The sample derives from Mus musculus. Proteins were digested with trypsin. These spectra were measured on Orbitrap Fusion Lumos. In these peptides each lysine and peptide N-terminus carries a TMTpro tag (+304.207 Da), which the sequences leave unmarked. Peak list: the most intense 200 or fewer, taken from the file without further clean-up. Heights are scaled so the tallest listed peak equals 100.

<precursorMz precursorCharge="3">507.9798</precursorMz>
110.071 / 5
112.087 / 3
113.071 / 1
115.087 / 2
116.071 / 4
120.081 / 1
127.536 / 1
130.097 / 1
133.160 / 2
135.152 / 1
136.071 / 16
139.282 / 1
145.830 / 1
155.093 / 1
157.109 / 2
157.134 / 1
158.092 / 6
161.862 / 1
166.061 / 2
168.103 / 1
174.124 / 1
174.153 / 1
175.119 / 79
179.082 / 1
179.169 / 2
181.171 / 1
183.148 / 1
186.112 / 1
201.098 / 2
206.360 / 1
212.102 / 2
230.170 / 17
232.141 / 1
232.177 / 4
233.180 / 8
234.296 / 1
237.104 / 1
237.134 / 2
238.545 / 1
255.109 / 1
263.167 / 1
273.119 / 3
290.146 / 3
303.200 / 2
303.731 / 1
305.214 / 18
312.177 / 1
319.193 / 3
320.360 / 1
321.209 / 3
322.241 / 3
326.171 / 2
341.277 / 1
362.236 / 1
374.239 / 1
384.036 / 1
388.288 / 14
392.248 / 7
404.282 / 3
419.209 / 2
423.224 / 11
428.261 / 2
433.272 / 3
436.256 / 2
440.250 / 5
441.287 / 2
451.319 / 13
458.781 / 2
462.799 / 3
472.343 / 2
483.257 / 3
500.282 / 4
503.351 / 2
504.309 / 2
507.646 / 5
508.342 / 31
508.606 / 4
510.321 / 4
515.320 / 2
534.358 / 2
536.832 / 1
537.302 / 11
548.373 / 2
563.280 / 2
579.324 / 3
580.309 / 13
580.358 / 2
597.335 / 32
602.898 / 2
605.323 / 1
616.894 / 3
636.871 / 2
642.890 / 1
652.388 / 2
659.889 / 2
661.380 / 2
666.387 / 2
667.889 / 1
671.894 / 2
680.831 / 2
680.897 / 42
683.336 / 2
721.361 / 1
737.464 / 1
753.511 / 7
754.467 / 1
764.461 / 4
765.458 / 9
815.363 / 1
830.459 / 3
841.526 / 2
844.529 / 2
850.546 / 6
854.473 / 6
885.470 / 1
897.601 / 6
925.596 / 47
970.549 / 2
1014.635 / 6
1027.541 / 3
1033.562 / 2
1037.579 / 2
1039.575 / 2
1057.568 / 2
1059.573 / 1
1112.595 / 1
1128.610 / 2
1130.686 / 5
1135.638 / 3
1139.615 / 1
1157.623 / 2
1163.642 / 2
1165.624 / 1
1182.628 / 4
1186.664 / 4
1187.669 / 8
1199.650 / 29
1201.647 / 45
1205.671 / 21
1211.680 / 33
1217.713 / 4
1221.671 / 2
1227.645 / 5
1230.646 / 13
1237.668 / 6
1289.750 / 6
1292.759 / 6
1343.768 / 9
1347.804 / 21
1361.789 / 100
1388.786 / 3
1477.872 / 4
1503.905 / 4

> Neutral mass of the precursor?
From (m/z − 1.00728) × 3 we get 1520.918 Da.

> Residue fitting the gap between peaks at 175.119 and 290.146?
Delta = 115.027; match: aspartate (D) (residue mass 115.027).

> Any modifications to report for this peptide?
No, nothing to report.

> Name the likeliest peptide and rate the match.
STKPPLDR (confident, 99%)

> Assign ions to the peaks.
175.119 [y1]; 925.596 [b3]; 597.335 [y5]; 1347.804 [b7]; 305.214 [intact tag]; 580.309 [y5-NH3]; 423.224 [internal-PPLD]; 392.248 [b1]; 897.601 [a3]; 158.092 [y1-NH3]; 1130.686 [y7]; 500.282 [y4]; 483.257 [y4-NH3]; 290.146 [y2]; 112.087 [immonium R-NH3]; 273.119 [y2-NH3]; 579.324 [y5-H2O]; 616.894 [b6(2+)]; 326.171 [internal-PLD]; 157.109 [y1-H2O]; 515.320 [y6(2+)]; 135.152 [reporter ion]

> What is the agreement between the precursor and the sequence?
The theoretical m/z is 507.9797, which gives an error of +0.3 ppm.

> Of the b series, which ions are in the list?
b1, b3, b6 and b7.

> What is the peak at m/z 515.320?
The peak at m/z 515.320 is assigned to y6(2+), which represents the last 6 residues (KPPLDR), charge 2+.

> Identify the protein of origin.
Lymphocyte cytosolic protein 2 (Lcp2, Q60787), residues 238 to 245 (other genes whose proteins hold it: 1).